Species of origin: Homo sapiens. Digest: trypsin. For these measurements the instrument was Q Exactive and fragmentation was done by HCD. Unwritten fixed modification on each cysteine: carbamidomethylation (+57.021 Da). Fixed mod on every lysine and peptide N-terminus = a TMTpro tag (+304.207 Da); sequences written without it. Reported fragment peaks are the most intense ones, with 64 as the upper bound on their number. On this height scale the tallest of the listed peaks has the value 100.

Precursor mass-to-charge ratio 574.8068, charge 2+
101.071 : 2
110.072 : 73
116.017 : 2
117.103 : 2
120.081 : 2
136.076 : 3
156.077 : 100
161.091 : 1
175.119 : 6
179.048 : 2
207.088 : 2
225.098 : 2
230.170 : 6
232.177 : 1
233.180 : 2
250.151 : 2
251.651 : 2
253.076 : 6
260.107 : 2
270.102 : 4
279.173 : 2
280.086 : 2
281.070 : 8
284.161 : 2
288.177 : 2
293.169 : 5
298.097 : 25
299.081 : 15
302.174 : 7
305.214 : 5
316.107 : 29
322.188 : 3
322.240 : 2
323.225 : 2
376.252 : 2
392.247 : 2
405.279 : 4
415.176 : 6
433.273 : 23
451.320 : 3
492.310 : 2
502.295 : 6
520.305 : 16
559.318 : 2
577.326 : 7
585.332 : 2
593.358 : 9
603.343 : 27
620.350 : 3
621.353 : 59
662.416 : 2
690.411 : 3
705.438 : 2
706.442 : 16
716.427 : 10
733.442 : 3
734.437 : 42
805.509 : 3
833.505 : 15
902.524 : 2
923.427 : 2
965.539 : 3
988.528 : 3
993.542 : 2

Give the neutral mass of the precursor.
It comes to 1147.599 Da, via (m/z − 1.00728) × 2.

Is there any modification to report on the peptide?
No, none.

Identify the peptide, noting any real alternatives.
QSTIVCH, probability 99%

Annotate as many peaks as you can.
{"y1": 156.077, "y2": 316.107, "y3": 415.176, "b1": 433.273, "b2": 520.305, "b3": 621.353, "b4": 734.437, "b5": 833.505, "b6": 993.542, "y2-H2O": 298.097, "b2-H2O": 502.295, "b3-H2O": 603.343, "b4-H2O": 716.427, "a1": 405.279, "a2": 492.310, "a3": 593.358, "a4": 706.442, "a5": 805.509, "a6": 965.539, "internal-VC": 260.107, "imm. Q": 101.071, "imm. H": 110.072, "cleaved tag": 305.214}

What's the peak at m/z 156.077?
The ion y1 gives the peak at m/z 156.077; it corresponds to the last residue (H), charge 1+.

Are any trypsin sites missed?
None present.

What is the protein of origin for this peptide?
DNA damage-binding protein 1 (DDB1, Q16531), residues 255 to 261.

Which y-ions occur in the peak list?
y1, y2 and y3.